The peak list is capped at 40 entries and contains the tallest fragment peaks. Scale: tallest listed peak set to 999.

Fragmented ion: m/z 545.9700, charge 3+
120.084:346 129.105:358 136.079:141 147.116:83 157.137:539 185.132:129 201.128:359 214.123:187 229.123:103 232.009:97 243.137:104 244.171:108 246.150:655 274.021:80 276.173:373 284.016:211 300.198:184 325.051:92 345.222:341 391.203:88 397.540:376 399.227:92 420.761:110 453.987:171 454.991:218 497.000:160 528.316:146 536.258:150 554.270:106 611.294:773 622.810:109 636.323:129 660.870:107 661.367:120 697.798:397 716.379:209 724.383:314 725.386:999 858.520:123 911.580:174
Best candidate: IKELVVTQLGYDTR isolated at M+1
Estimated probability: 0.35
Other contenders: IKELVVTQ(deam)LGYDTR (prob. 0.20); LSESQLSFRRSPTK (prob. 0.10)
What each peak is for the leading candidate: no assignments

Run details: This one is from Homo sapiens. Peptides were produced with trypsin as the protease. Precursor fragmentation: HCD.